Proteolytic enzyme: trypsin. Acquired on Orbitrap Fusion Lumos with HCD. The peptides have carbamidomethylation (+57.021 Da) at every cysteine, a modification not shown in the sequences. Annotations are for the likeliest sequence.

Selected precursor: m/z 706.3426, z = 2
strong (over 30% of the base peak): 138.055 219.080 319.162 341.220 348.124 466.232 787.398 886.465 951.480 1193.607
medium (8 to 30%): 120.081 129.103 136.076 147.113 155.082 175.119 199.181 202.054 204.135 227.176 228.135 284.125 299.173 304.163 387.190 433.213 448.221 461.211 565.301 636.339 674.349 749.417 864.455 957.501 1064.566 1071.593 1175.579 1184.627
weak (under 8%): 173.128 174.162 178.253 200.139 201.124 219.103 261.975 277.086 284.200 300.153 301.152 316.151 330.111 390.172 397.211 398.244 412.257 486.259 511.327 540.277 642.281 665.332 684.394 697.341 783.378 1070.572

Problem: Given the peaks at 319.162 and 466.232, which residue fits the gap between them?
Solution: A residue mass of 147.068, that of phenylalanine (F), matches the observed gap of 147.070.

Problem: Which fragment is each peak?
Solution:
147.113,y(1)
204.135,y(2)
319.162,y(3)
466.232,y(4)
565.301,y(5)
636.339,y(6)
749.417,y(7)
864.455,y(8)
951.480,y(9)
1064.566,y(10)
1193.607,y(11)
219.080,b(2)
348.124,b(3)
461.211,b(4)
129.103,y(1)-18
301.152,y(3)-18
448.221,y(4)-18
155.082,b(2)-64
284.125,b(3)-64
330.111,b(3)-18
397.211,b(4)-64
433.213,a(4)
674.349,prec-64^2
697.341,prec-18^2
173.128,int. LS-28
201.124,int. LS
277.086,int. M(+15.99)E
284.200,int. LAV
316.151,int. LSD
387.190,int. SDLA
390.172,int. M(+15.99)EL
120.081,imm. F

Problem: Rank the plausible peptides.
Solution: AM(+15.99)ELSDLAVFN(+0.98)GK [0.99]

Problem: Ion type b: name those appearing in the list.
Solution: b2, b3 and b4.